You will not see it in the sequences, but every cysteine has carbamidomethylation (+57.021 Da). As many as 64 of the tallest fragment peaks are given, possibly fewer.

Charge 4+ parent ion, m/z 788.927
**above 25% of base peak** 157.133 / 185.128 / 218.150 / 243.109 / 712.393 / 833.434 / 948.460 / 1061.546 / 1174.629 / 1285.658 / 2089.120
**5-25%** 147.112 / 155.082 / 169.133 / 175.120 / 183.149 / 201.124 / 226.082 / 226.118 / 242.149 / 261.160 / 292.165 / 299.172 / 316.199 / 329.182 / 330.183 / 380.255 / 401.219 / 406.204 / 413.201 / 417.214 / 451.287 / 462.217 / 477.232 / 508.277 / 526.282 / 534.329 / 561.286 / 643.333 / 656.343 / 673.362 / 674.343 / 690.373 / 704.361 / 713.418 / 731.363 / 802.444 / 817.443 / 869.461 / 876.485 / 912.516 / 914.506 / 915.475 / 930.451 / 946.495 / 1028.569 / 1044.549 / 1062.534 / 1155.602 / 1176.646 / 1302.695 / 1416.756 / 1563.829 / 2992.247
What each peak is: 948.460 y9, 1061.546 y10, 833.434 y8, 1174.629 y11, 157.133 a2, 185.128 b2, 218.150 y2, 1285.658 y12-NH3, 243.109 internal-NQ, 292.165 internal-YK, 673.362 b12-NH3^2, 242.149 internal-LQ, 413.201 internal-PVTD, 930.451 y9-H2O, 147.112 y1, 462.217 y4, 201.124 y2-NH3, 261.160 internal-LF, 329.182 y3-H2O, 1302.695 y12, 526.282 internal-PVTDL, 561.286 y5, 477.232 internal-TDLF, 299.172 b3, 946.495 y17^2, 869.461 b15^2
ID: LANQFSIYKPVTDLFLQLLDSGKVDEAK
Estimated probability: 99%
Modified residues: none | Calculated monoisotopic mass: 3151.6805 Da | Bonds covered: 13 of 27 | From protein: Leucine-rich PPR motif-containing protein, mitochondrial (Lrpprc, G3GV47) | Residues: 1242-1269 | Species: Cricetulus griseus

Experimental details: Source organism: Cricetulus griseus. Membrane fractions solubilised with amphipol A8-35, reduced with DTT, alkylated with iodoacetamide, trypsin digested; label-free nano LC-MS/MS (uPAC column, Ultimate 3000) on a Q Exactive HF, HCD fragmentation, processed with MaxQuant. The sample: strain: CHO cells; material: cells; extract: membrane fraction. For digestion, trypsin was used. For these measurements the instrument was Q Exactive HF. The software merged each recognised isotope cluster into one peak at charge 1.